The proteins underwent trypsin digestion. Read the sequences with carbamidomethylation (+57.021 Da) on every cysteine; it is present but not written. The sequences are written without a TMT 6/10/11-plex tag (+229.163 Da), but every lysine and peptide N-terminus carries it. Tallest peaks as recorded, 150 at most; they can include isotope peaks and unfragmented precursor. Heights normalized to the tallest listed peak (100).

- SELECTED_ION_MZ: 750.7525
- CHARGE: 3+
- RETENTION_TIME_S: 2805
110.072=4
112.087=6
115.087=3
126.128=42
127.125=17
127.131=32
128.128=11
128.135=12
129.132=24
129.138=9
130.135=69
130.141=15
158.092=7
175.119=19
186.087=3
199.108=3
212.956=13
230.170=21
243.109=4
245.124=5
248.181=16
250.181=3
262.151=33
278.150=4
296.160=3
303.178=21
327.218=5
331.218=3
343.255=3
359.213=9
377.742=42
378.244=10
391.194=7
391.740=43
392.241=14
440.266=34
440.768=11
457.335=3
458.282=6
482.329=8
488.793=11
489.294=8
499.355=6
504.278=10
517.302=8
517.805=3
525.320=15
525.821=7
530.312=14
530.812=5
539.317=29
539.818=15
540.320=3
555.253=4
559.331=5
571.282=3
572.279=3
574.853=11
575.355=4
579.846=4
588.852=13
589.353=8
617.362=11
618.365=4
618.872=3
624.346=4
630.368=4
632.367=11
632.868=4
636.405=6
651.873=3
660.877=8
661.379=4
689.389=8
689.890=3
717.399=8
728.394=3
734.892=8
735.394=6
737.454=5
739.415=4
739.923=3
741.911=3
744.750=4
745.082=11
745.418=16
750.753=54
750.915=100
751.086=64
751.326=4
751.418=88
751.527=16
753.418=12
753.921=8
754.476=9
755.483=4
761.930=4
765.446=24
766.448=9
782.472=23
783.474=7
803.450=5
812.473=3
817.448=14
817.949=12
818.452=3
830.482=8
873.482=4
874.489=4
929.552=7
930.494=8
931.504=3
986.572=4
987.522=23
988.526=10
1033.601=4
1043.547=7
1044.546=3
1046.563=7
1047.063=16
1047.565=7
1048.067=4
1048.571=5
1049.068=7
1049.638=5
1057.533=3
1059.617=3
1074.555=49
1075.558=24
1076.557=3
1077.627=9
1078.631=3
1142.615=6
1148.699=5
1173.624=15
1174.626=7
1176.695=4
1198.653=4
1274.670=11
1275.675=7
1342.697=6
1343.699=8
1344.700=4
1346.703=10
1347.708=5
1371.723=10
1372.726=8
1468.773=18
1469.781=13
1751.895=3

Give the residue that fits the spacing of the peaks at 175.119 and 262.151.
The spacing of 87.032 matches serine (S), whose residue mass is 87.032.

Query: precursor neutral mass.
The expression (m/z − 1.00728) × 3 evaluates to 2249.236 Da.

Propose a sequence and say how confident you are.
LRPGEPPTVSGGQQLLESR (confident, 99%)

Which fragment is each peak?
[(112.087, "Imm-R-NH3"), (126.128, "reporter ion"), (127.125, "reporter ion"), (127.131, "reporter ion"), (128.128, "reporter ion"), (128.135, "reporter ion"), (129.132, "reporter ion"), (129.138, "reporter ion"), (130.135, "reporter ion"), (130.141, "reporter ion"), (158.092, "y1-NH3"), (175.119, "y1"), (186.087, "int. GQ"), (199.108, "int. PT"), (230.170, "intact tag"), (243.109, "int. GGQ"), (245.124, "y2-NH3"), (250.181, "b2++"), (262.151, "y2"), (278.150, "int. PPT-H2O"), (296.160, "int. PPT"), (327.218, "b4++"), (343.255, "b1"), (391.194, "y3"), (391.740, "b5++"), (392.241, "b5++ isotope"), (440.266, "b6++"), (440.768, "b6++ isotope"), (482.329, "b2-NH3"), (488.793, "b7++"), (489.294, "b7++ isotope"), (499.355, "b2"), (504.278, "y4"), (530.312, "b8-H2O++"), (530.812, "b8-H2O++ isotope"), (539.317, "b8++"), (539.818, "b8++ isotope"), (540.320, "b8++ 2nd isotope"), (579.846, "b9-H2O++"), (588.852, "b9++"), (589.353, "b9++ isotope"), (617.362, "y5"), (618.365, "y5 isotope"), (632.367, "b10++"), (632.868, "b10++ isotope"), (636.405, "b4-NH3"), (651.873, "b11-H2O++"), (660.877, "b11++"), (661.379, "b11++ isotope"), (689.389, "b12++"), (689.890, "b12++ isotope"), (728.394, "y6-NH3"), (734.892, "y14++"), (735.394, "y14++ isotope"), (744.750, "prec-H2O+++"), (745.082, "prec-NH3+++"), (745.418, "y6"), (750.753, "prec+++"), (751.086, "prec+++ isotope"), (751.418, "prec+++ 2nd isotope"), (753.418, "b13++"), (753.921, "b13++ isotope"), (754.476, "a5"), (755.483, "a5 isotope"), (765.446, "b5-NH3"), (766.448, "b5-NH3 isotope"), (782.472, "b5"), (783.474, "b5 isotope"), (817.448, "b14++"), (817.949, "b14++ isotope"), (818.452, "b14++ 2nd isotope"), (873.482, "y7"), (874.489, "y7 isotope"), (930.494, "y8"), (931.504, "y8 isotope"), (987.522, "y9"), (988.526, "y9 isotope"), (1057.533, "y10-NH3"), (1059.617, "b8-H2O"), (1074.555, "y10"), (1075.558, "y10 isotope"), (1076.557, "y10 2nd isotope"), (1077.627, "b8"), (1078.631, "b8 isotope"), (1148.699, "a9"), (1173.624, "y11"), (1174.626, "y11 isotope"), (1176.695, "b9"), (1274.670, "y12"), (1275.675, "y12 isotope"), (1371.723, "y13"), (1372.726, "y13 isotope"), (1468.773, "y14"), (1469.781, "y14 isotope"), (1751.895, "y17")]
Looks chimeric with: EVTASLVGPDAGR (2+), giving y3 303.178, b2 458.282, b3 559.331, y6 572.279, b4 630.368, b5 717.399, b6 830.482, b7 929.552, b8 986.572, y11 1043.547, y12 1142.615, b10 1198.653